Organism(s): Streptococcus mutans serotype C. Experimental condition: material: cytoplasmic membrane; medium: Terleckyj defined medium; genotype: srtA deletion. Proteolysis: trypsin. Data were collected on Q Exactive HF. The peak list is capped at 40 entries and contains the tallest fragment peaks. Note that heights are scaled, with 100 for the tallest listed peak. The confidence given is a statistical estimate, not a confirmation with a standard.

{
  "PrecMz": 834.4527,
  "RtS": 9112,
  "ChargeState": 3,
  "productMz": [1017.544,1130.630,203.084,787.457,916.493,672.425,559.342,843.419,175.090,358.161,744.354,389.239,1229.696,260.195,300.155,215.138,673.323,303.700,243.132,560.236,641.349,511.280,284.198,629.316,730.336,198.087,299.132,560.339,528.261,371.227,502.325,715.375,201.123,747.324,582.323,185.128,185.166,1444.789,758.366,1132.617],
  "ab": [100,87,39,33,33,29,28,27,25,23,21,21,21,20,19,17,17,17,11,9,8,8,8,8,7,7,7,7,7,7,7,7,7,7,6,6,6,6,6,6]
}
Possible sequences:
- AMLEDIAVLTGGTVITEDLGLELK (99%)
Error: +0.7 ppm; Bond coverage: 16 of 23; Protein's organism: Streptococcus mutans; Observed mass: 2500.336 Da
Matched peaks:
175.090  a2
185.128  internal IA
201.123  internal TV
203.084  b2
215.138  internal LT
243.132  internal LE
260.195  y2
284.198  internal IAV
300.155  internal DIA
358.161  internal LED
371.227  y3-H2O
389.239  y3
502.325  y4
559.342  y5
560.236  b5
672.425  y6
673.323  b6
744.354  b7
787.457  y7
843.419  b8
916.493  y8
1017.544  y9
1130.630  y10
1229.696  y11
1444.789  y14